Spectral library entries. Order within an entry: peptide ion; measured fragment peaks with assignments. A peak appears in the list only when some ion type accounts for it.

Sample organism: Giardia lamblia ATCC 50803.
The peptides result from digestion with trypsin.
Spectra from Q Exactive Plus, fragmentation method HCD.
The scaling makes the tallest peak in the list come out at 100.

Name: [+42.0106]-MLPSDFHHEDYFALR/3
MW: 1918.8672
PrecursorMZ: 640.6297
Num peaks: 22
136.076 23 imm Y
146.063 12 a1
174.058 12 b1
175.119 25 y1
185.092 9 int(PS)
287.142 7 b2
300.118 11 int(PSD)
525.754 19 y8(2+)
545.251 46 y13(3+)
584.246 19 int(PSDFH)
594.282 22 y9(2+)
667.817 17 y10(2+)
669.375 24 y5
725.329 17 y11(2+)
759.845 9 y12-H2O(2+)
768.847 42 y12(2+)
784.399 16 y6
808.370 11 y13-H2O(2+)
817.372 100 y13(2+)
913.439 30 y7
1050.498 48 y8
1187.559 11 y9
Probability correct: 99%

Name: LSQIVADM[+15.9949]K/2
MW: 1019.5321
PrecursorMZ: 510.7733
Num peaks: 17
72.082 24 imm V
84.045 23 imm Q-NH3
84.081 26 imm K-NH3
86.097 100 imm L/I
101.071 49 imm Q
129.102 32 y1-H2O
130.086 14 y1-NH3
147.113 32 y1
173.129 16 a2
201.124 10 b2
294.147 12 y2
311.173 7 b3-H2O
329.181 7 b3
480.212 11 y4
515.282 8 y5-CH4SO
579.280 12 y5
692.366 9 y6
Probability correct: 99%